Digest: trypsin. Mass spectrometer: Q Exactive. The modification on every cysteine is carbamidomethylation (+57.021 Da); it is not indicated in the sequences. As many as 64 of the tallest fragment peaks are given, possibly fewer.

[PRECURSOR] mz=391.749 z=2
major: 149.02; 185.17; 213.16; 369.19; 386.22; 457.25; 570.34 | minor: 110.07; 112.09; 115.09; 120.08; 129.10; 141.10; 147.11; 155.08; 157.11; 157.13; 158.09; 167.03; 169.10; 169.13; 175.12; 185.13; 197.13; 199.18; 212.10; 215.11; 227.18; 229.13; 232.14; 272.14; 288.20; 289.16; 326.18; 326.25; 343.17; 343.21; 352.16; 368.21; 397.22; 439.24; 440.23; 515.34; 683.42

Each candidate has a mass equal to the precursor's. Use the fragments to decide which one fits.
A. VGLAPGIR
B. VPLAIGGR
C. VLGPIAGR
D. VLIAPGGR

VLIAPGGR, listed as D. The matched b and y ions number 3 for A, 5 for B, 5 for C and 10 for D.

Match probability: 0.99
Assignments: 175.12 [y1+]; 232.14 [y2+]; 289.16 [y3+]; 386.22 [y4+]; 457.25 [y5+]; 229.13 [y5++]; 570.34 [y6+]; 683.42 [y7+]; 213.16 [b2+]; 326.25 [b3+]; 157.11 [y1-H2O+]; 158.09 [y1-NH3+]; 215.11 [y2-NH3+]; 272.14 [y3-NH3+]; 368.21 [y4-H2O+]; 369.19 [y4-NH3+]; 440.23 [y5-NH3+]; 185.17 [a2+]; 141.10 [internal AP-CO]; 155.08 [internal PG]; 157.13 [internal IA-CO]; 169.10 [internal AP]; 185.13 [internal IA]; 199.18 [internal LI-CO]; 212.10 [internal PGG]; 227.18 [internal LI]; 112.09 [immonium R-NH3]